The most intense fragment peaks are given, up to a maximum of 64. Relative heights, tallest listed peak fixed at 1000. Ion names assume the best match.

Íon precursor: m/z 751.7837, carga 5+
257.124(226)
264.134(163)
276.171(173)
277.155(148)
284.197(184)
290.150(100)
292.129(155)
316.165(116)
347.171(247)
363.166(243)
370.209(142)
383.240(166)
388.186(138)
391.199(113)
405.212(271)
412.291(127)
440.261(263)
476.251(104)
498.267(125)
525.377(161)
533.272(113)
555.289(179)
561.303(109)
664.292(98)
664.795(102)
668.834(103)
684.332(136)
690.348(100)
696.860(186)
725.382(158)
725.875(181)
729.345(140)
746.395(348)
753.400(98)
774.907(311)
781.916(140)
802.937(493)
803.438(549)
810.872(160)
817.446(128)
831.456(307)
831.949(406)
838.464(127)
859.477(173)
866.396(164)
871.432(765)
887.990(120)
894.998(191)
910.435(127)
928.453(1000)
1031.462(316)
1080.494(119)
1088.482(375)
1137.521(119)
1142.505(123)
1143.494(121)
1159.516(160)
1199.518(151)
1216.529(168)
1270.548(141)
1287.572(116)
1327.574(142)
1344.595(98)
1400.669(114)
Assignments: y3 = 440.261 | y4 = 555.289 | y5 = 684.332 | y7 = 928.453 | y8 = 1088.482 | y9 = 1216.529 | y10 = 1344.595 | y11(2+) = 729.345 | y12(2+) = 810.872 | b2 = 276.171 | b3 = 391.199 | b5 = 561.303 | b6 = 690.348 | b9 = 1080.494 | b12(2+) = 696.860 | b13(2+) = 746.395 | b14(2+) = 802.937 | b15(2+) = 859.477 | b16(2+) = 894.998 | y9-NH3 = 1199.518 | y10-NH3 = 1327.574 | y10-NH3(2+) = 664.292 | y13-NH3(2+) = 866.396 | internal QQ = 257.124 | internal QY-CO = 264.134 | internal YL = 277.155 | internal ALV = 284.197 | internal AFA = 290.150 | internal QY = 292.129 | internal FAQ = 347.171 | internal AQY = 363.166 | internal LQQ = 370.209 | internal QYL = 405.212 | internal KALV = 412.291 | internal AQYL = 476.251 | internal QYLQ = 533.272 | y10-NH3(2+) M+1 = 664.795 | b14(2+) M+1 = 803.438
Call: FKDLGEENFKALVLIAFAQYLQQC[Carbamidomethyl]PFEDH[Carbamidomethyl]VK
How sure: low
Also possible: FKDLGEENFKALVLIAFAQYLQQC[Carbamidomethyl]PFE[Carbamidomethyl]DHVK (very low); FKDLGEENFKALVLIAFAQYLQQC[Carbamidomethyl]PFED[Carbamidomethyl]HVK (very low)
The fragments leave the site open.
Neutral mass: 3753.882 Da

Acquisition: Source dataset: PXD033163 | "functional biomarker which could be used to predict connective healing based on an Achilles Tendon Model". Sample species: Homo sapiens. Sample conditions: material: Achilles tendon biopsy; clinical group: acute Achilles tendon rupture; method: C18 nanoLC, Q Exactive HF, data-dependent HCD. The proteins underwent trypsin digestion. MS2 fragmentation method: HCD.